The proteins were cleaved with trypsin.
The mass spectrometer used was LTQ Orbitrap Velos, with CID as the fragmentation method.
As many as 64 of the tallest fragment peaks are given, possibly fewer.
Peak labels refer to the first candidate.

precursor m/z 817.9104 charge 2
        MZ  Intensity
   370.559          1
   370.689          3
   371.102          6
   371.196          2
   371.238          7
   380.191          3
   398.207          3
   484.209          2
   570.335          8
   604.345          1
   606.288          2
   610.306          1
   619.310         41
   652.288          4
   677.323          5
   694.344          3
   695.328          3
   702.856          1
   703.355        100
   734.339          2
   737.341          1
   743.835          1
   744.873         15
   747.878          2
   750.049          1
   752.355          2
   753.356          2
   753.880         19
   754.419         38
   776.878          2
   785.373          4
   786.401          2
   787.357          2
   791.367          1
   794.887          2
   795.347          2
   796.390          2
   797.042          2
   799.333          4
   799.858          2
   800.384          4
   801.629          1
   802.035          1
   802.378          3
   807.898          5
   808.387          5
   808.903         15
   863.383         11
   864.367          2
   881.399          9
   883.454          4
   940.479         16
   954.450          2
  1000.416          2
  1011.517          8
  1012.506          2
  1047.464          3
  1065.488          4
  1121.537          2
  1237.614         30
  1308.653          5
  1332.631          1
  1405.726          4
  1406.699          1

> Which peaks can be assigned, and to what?
  380.191 b5-H2O
  570.335 y6
  606.288 b7-H2O
  610.306 y13-H2O++
  619.310 y13++
  677.323 b8-H2O
  694.344 y15-H2O++
  695.328 b8
  703.355 y15++
  734.339 b9-H2O
  744.873 y16-H2O++
  752.355 b9
  753.880 y16++
  754.419 y8
  808.903 prec-H2O++
  863.383 b10-H2O
  864.367 b10-NH3
  881.399 b10
  883.454 y9
  940.479 y10
  1011.517 y11
  1047.464 b12-H2O
  1065.488 b12
  1237.614 y13
  1308.653 y14
  1332.631 b15

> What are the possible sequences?
* GATPAPQ[+0.9840]AGEPSPGLGAR	0.98

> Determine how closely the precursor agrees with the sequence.
Expected m/z 817.9103; deviation +0.2 ppm.